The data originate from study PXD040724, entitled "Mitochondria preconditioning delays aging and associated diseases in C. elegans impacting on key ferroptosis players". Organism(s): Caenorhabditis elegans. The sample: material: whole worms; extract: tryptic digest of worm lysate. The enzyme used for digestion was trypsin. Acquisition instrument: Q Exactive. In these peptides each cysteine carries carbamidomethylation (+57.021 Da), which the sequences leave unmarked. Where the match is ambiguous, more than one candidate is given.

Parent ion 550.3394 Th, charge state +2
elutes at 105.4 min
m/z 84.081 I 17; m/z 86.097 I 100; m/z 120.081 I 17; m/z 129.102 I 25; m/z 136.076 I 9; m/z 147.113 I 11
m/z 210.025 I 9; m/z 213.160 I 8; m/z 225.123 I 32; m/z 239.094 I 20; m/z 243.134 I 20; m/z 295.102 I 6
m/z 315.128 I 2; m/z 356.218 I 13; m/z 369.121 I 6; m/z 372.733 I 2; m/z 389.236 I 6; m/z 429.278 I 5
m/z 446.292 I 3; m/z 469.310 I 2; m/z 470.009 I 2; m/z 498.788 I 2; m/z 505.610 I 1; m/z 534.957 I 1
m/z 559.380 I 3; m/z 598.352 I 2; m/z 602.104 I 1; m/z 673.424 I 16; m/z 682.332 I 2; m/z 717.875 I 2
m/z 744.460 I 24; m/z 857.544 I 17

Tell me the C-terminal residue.
Lysine (K).

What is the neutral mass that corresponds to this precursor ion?
Applying (m/z − 1.00728) × 2 yields 1098.664 Da.

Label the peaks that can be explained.
y1 +K: 147.113
y3 +LE: 389.236
y6 +GVK: 673.424
y7 +A: 744.460
y7^2: 372.733
y8 +L: 857.544
y8^2: 429.278
b2 +(+42.01)-SL: 243.134
b3 +L: 356.218
y1-H2O: 129.102
b2-H2O: 225.123
immonium K-NH3: 84.081
immonium L/I: 86.097

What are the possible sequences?
(+42.01)-SLLAGVKLEK - 99%

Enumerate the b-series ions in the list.
b2 and b3.

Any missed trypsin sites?
Count: 1. Location: after K7.

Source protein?
protein-disulfide reductase (C32D5.8, Q65ZJ7), residues 29 to 38.